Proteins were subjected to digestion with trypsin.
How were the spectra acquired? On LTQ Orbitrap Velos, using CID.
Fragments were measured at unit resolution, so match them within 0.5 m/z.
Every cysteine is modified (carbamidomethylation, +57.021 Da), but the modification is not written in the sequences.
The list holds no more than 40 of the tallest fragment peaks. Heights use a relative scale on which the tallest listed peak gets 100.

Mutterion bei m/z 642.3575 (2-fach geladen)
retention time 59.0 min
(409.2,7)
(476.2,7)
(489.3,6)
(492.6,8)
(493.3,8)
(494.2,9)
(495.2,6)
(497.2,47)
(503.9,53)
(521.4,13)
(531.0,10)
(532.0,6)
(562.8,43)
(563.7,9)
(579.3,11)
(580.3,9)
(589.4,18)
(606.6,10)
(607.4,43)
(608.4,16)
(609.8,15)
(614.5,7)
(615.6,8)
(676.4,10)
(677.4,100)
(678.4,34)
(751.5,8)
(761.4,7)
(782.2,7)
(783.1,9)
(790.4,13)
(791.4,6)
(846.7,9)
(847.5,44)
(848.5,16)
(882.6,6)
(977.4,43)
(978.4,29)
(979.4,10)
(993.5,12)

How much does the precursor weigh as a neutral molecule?
It is 1282.700 Da, since (m/z − 1.00728) × 2 gives that value.

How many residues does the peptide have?
Length: 12 residues.

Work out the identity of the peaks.
a4 at 409.2, b5-H2O at 476.2, b5 at 494.2, y10^2+ at 521.4, a6 at 579.3, y5 at 580.3, b6-H2O at 589.4, b6 at 607.4, b6 M+1 at 608.4, y6 at 677.4, y6 M+1 at 678.4, y7 at 790.4, y7 M+1 at 791.4, y8 at 847.5, y8 M+1 at 848.5

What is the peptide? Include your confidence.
{"LEGHGLPANLPR[Label:13C(6)15N(4)]": "high"}